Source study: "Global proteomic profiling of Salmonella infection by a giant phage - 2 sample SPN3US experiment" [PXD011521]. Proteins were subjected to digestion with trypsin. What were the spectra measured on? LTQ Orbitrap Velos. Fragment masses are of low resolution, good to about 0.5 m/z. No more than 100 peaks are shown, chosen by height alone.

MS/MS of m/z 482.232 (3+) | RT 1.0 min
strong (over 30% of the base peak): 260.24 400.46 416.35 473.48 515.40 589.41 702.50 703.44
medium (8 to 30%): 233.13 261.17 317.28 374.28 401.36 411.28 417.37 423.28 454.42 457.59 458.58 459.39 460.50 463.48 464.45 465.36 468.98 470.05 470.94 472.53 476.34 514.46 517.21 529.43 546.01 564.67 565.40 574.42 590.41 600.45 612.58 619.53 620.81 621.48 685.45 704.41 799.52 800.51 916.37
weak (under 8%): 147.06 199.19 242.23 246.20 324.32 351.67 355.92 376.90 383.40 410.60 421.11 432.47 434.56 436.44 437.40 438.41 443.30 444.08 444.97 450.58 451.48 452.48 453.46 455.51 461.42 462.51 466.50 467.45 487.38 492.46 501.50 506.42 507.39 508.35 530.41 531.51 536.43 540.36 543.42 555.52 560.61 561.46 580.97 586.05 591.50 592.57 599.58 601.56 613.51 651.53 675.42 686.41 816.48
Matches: unidentified
Neutral mass: 1443.674 Da